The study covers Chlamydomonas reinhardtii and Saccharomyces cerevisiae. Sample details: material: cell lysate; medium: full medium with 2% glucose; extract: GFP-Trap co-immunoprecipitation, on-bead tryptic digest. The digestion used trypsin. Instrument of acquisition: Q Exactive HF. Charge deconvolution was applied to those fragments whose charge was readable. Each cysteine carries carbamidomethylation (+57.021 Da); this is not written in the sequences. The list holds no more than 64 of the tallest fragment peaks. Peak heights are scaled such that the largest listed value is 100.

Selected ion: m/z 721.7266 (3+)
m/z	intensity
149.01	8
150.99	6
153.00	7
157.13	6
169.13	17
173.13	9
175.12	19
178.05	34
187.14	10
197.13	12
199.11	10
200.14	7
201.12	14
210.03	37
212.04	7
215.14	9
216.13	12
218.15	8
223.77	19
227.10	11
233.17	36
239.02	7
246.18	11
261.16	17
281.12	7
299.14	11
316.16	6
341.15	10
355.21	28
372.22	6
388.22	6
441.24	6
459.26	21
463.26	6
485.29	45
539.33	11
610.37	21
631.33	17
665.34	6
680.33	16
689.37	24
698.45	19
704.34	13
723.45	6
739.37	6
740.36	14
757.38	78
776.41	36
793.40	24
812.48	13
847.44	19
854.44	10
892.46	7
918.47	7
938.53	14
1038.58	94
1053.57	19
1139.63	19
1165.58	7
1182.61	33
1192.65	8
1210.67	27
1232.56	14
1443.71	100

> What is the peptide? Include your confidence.
SKTAAPSNPVATPENPELIVK
Chance of being right: 99%
Lower-ranked matches: -

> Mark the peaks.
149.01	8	unassigned
150.99	6	unassigned
153.00	7	unassigned
157.13	6	unassigned
169.13	17	unassigned
173.13	9	unassigned
175.12	19	unassigned
178.05	34	unassigned
187.14	10	unassigned
197.13	12	unassigned
199.11	10	b2-NH3
200.14	7	unassigned
201.12	14	unassigned
210.03	37	unassigned
212.04	7	unassigned
215.14	9	unassigned
216.13	12	b2
218.15	8	unassigned
223.77	19	unassigned
227.10	11	unassigned
233.17	36	unassigned
239.02	7	unassigned
246.18	11	y2
261.16	17	unassigned
281.12	7	internal PSN-H2O
299.14	11	internal PSN
316.16	6	unassigned
341.15	10	internal PEN
355.21	28	unassigned
372.22	6	internal KTAA
388.22	6	b4
441.24	6	b5-H2O
459.26	21	b5
463.26	6	unassigned
485.29	45	unassigned
539.33	11	unassigned
610.37	21	unassigned
631.33	17	unassigned
665.34	6	unassigned
680.33	16	internal PENPEL
689.37	24	unassigned
698.45	19	y6
704.34	13	unassigned
723.45	6	unassigned
739.37	6	b8-H2O
740.36	14	b8-NH3
757.38	78	b8
776.41	36	unassigned
793.40	24	unassigned
812.48	13	y7
847.44	19	unassigned
854.44	10	b9
892.46	7	unassigned
918.47	7	unassigned
938.53	14	unassigned
1038.58	94	y9
1053.57	19	unassigned
1139.63	19	y10
1165.58	7	unassigned
1182.61	33	unassigned
1192.65	8	y11-H2O
1210.67	27	y11
1232.56	14	unassigned
1443.71	100	unassigned

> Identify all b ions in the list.
b2, b4, b5, b8 and b9.